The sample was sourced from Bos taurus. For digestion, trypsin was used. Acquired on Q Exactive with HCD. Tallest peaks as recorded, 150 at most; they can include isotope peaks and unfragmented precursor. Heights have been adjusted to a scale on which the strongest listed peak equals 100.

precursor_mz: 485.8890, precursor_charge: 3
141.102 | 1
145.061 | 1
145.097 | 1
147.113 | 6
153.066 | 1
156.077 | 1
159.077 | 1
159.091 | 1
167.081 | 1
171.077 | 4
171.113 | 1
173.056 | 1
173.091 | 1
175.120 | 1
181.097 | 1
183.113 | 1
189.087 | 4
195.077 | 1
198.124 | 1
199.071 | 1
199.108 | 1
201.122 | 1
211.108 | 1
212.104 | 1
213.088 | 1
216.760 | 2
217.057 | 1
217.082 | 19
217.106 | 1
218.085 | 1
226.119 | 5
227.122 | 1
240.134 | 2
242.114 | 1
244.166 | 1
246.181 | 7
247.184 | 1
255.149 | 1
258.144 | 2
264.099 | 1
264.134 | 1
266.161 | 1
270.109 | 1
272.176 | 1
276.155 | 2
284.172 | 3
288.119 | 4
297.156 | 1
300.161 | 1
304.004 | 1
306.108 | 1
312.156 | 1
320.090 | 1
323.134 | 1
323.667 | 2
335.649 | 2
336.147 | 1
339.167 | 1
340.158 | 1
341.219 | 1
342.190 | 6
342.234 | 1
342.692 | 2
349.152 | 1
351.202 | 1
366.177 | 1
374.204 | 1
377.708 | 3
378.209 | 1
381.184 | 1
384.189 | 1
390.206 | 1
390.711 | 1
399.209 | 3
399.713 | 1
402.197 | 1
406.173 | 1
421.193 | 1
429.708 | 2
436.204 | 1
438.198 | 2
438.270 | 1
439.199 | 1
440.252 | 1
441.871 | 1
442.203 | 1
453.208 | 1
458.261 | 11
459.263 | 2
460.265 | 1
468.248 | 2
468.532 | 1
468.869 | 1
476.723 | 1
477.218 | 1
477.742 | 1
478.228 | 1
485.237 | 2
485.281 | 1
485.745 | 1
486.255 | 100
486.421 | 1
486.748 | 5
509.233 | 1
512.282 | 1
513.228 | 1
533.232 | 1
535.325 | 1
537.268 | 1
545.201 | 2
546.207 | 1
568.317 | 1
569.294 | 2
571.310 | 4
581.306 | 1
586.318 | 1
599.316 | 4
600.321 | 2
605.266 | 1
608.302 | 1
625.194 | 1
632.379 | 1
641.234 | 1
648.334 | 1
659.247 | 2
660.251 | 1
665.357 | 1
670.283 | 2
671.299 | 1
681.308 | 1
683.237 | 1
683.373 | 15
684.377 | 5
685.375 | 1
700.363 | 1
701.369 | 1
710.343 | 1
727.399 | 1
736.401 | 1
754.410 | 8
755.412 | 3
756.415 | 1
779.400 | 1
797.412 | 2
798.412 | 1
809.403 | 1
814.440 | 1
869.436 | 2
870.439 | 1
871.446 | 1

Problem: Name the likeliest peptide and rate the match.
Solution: NPQM[+15.9949]GDPTSLDHK (prob. 0.99)

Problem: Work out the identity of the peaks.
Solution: y1 at 147.113 | y5 at 599.316 | y7++ at 399.209 | y2 at 284.172 | b6 at 659.247 | y7 at 797.412 | y5 isotope at 600.321 | y6 at 700.363 | y3-H2O at 381.184 | y7-H2O++ at 390.206 | y9-NH3++ at 476.723 | b2-NH3 at 195.077 | y2-H2O at 266.161 | b6 isotope at 660.251 | y4 at 512.282 | b3 at 340.158 | y12++ at 671.299 | y5++ at 300.161 | y7 isotope at 798.412 | b6-H2O at 641.234 | b2 at 212.104 | y5-H2O at 581.306 | y7-H2O at 779.400 | b3-NH3 at 323.134 | y7++ isotope at 399.713 | y7-H2O++ isotope at 390.711 | y6 isotope at 701.369
Probably mixed in: TDAPQPDVK (2+), giving b2 at 217.082 | y2 at 246.181 | b3 at 288.119 | y4 at 458.261 | b5 at 513.228 | y5 at 586.318 | y6 at 683.373 | y7 at 754.410 | y8 at 869.436